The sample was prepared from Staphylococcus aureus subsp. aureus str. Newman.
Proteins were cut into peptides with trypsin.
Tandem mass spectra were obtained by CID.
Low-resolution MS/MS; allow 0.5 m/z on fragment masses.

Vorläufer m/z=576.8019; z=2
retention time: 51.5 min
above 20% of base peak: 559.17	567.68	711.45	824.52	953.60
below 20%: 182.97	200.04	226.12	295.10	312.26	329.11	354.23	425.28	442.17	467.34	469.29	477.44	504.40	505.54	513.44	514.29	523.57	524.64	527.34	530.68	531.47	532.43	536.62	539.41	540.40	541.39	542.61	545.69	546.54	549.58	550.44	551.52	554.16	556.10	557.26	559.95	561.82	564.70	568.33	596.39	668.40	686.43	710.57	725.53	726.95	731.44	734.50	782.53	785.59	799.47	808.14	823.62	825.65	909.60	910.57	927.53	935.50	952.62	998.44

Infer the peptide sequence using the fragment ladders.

Precursor neutral mass is 1151.589 Da (m/z 576.8019, charge state 2+).

From the C-terminus, the y series, with water plus one proton (19.018) as its origin:
y ion 226.12: +207.10 = a gap of unknown composition
y ion 354.23: +128.11 = K/Q
y ion 467.34: +113.11 = L/I
y ion 596.39: +129.05 = E
y ion 711.45: +115.06 = D
y ion 824.52: +113.07 = L/I
y ion 953.60: +129.08 = E
The gap from the last y ion to the whole peptide (MH+) is 199.00, which corresponds to possibly A + K/Q (order not shown)

b series, N-terminal residue first, counted from a proton (1.007):
b2 200.04: +199.03 = possibly A + K/Q (order not shown)
b3 329.11: +129.07 = E
b4 442.17: +113.06 = L/I
b5 557.26: +115.09 = D
b6 686.43: +129.17 = E
b7 799.47: +113.04 = L/I
b8 927.53: +128.06 = K/Q
b9 998.44: +70.91 = A
The whole peptide (MH+ - H2O) lies 136.15 above the last b ion, matching a gap of unknown composition

These steps get as far as [199.03]ELDEL(K/Q)A[136.15], leaving the gaps open. Any L could be I.

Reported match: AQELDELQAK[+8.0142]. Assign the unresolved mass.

199.03 = AQ (calculated 199.096)
136.15 = K[+8.0142] (calculated 136.109)
Total: 1151.591 Da calculated, 1151.589 Da from the precursor.

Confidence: high, 99%
Peak identities:
mz,ion
226.12,y2 +AK[+8.0142]
354.23,y3 +Q
467.34,y4 +L
596.39,y5 +E
711.45,y6 +D
824.52,y7 +L
953.60,y8 +E
200.04,b2 +AQ
329.11,b3 +E
442.17,b4 +L
557.26,b5 +D
686.43,b6 +E
799.47,b7 +L
927.53,b8 +Q
998.44,b9 +A
935.50,y8-H2O
182.97,b2-NH3
312.26,b3-NH3
425.28,b4-NH3
539.41,b5-H2O
540.40,b5-NH3
668.40,b6-H2O
910.57,b8-NH3
567.68,precursor-H2O 2+
825.65,y7 M+1